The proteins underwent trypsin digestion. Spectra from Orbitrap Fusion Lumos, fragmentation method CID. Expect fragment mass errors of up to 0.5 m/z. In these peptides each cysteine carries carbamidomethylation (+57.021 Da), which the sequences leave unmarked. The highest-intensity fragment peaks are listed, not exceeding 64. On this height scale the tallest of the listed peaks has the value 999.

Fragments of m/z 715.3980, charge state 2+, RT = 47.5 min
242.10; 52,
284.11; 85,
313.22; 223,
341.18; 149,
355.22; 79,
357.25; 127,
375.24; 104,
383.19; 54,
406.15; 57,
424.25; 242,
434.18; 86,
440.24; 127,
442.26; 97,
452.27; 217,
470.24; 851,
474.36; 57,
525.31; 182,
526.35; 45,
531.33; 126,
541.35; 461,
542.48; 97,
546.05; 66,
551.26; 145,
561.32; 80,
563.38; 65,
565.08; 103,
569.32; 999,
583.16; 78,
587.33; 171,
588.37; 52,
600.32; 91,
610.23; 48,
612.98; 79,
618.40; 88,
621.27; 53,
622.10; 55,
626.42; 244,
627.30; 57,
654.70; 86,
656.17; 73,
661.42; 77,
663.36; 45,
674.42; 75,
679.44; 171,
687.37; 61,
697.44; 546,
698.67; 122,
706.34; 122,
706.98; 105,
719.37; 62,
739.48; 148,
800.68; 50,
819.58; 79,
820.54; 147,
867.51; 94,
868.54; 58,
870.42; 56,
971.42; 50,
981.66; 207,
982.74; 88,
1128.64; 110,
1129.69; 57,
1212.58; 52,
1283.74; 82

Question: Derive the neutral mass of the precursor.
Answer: It comes to 1428.781 Da, via (m/z − 1.00728) × 2.

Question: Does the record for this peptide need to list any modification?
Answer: No modification to report.

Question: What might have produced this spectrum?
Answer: TSIFNQLTGLHAK 99%

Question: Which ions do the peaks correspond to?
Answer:
626.42: y(6)
981.66: y(9)
525.31: y(5)
739.48: y(7)
706.34: parent-H2O++
1128.64: y(10)
565.08: y(10)++
867.51: y(8)
982.74: y(9) iso1
284.11: b(3)-H2O
1283.74: b(12)
355.22: y(3)
674.42: b(6)-NH3
563.38: b(5)
868.54: y(8) iso1
627.30: y(6) iso1
1129.69: y(10) iso1
1212.58: b(11)
663.36: a(6)
526.35: y(5) iso1

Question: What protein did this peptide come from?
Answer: Ferrous iron transport protein B (H641_07040, U1EWB9), residues 29 to 41; the same sequence is also encoded elsewhere (other genes: 2).